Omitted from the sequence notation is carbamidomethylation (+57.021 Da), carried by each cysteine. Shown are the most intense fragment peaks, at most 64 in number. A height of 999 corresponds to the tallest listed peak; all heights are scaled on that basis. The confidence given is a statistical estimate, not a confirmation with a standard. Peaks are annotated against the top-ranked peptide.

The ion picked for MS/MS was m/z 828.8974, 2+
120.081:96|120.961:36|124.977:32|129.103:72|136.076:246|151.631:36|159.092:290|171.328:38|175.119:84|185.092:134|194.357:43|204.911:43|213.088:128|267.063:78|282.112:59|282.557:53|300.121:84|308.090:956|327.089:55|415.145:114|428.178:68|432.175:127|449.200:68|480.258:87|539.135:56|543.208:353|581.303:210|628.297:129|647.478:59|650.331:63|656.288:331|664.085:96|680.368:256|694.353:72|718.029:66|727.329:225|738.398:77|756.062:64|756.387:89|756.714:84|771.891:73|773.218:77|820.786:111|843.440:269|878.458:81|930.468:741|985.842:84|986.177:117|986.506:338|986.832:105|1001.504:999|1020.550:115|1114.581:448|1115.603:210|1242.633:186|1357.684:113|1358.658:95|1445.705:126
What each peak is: 120.081 -> Imm-F, 136.076 -> Imm-Y, 175.119 -> y1+, 185.092 -> a2+, 213.088 -> b2+, 282.112 -> b3-H2O+, 300.121 -> b3+, 415.145 -> b4+, 428.178 -> int(PSDQ), 480.258 -> y4+, 543.208 -> b5+, 581.303 -> y5+, 628.297 -> a6+, 656.288 -> b6+, 680.368 -> y6+, 727.329 -> b7+, 843.440 -> y7+, 930.468 -> y8+, 1001.504 -> y9+, 1114.581 -> y10+, 1242.633 -> y11+, 1357.684 -> y12+
Likeliest peptide: DPSDQLASYVTSAFR (0.99)
Modifications: none | Chemical formula: C72H109N19O26 | Calculated mass: 1655.7791 Da | Mass error: +0.7 ppm | Intensity explained: 56% | Backbone bonds with an ion: 11 of 14 | Observed mass: 1655.780 Da | Termini: one end was not made by the enzyme

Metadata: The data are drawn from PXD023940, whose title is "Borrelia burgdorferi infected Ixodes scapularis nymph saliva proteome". The sample: organism: Ixodes scapularis; material: saliva. Digest: trypsin. The data come from Q Exactive.